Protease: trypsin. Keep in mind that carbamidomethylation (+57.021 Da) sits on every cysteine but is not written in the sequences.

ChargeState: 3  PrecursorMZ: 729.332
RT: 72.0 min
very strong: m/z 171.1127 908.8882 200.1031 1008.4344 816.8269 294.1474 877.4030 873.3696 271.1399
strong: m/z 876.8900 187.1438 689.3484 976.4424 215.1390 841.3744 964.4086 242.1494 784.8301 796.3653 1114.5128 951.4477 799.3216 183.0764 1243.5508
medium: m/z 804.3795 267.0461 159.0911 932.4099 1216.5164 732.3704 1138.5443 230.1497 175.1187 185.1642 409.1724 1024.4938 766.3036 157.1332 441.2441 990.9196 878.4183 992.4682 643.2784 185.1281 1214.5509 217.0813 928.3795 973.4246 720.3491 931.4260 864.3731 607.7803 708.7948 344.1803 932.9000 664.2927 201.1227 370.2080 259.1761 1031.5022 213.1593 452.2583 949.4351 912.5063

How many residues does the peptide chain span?
20 amino acid residues.

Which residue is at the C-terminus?
Lysine (K)

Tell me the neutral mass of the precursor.
Using (m/z − 1.00728) × 3, the mass is 2184.974 Da.

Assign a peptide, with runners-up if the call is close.
- AVAQAITDEACKEAGFDDM(ox)K: 99%

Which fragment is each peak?
171.1127 is b2, 230.1497 is y2-64, 242.1494 is b3, 271.1399 is internal AQA, 294.1474 is y2, 370.2080 is b4, 409.1724 is y3, 441.2441 is b5, 664.2927 is y6-64, 708.7948 is y12^2, 766.3036 is y13^2, 784.8301 is y14-64^2, 799.3216 is y7, 816.8269 is y14^2, 841.3744 is y15-64^2, 864.3731 is y8-64, 873.3696 is y15^2, 876.8900 is y16-64^2, 908.8882 is y16^2, 964.4086 is y17-17^2, 976.4424 is y18-64^2, 992.4682 is y9-64, 1008.4344 is y18^2